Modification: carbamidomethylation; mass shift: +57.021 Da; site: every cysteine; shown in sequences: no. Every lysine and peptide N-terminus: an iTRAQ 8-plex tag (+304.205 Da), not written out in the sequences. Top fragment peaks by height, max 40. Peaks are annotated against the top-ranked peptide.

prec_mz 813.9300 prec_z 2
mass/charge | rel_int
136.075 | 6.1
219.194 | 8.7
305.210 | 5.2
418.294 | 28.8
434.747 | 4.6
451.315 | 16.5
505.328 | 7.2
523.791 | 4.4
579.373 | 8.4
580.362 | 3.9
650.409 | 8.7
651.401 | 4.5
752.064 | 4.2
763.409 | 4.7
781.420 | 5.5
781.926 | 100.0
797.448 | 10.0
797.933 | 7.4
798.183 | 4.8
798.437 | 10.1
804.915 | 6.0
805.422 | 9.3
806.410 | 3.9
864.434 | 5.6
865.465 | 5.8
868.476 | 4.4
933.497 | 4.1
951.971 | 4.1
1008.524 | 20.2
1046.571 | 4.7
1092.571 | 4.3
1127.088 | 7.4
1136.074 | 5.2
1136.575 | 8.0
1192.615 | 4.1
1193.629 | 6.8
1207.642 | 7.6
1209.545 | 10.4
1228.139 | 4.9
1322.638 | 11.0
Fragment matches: y6 at 763.409, y10 at 1209.545, b1 at 418.294, b2 at 505.328, b5 at 864.434, precursor-CH4SO^2+ at 781.926, precursor-H2O^2+ at 804.915, precursor-NH3^2+ at 805.422, intact tag at 305.210
Candidates, best first:
1) LSPM[Oxidation]DLFQEAR: 90%
PTMs: oxidation on M4
Elemental formula: C64[13C]7H115N18[15N]O22S
Bond coverage: 3 of 10
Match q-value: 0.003
Source protein: SSD domain-containing protein (PTTT1_LOCUS11519, A0A8J9SRL6)
Protein positions: 28-38
Order not fixed by the main ion series: P3-D5, L6-R11

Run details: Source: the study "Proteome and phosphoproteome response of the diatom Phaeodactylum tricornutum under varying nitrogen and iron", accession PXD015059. Organism(s): Phaeodactylum tricornutum. Sample details: material: cells. Digestion of the proteins employed trypsin. These spectra were measured on LTQ Orbitrap Velos.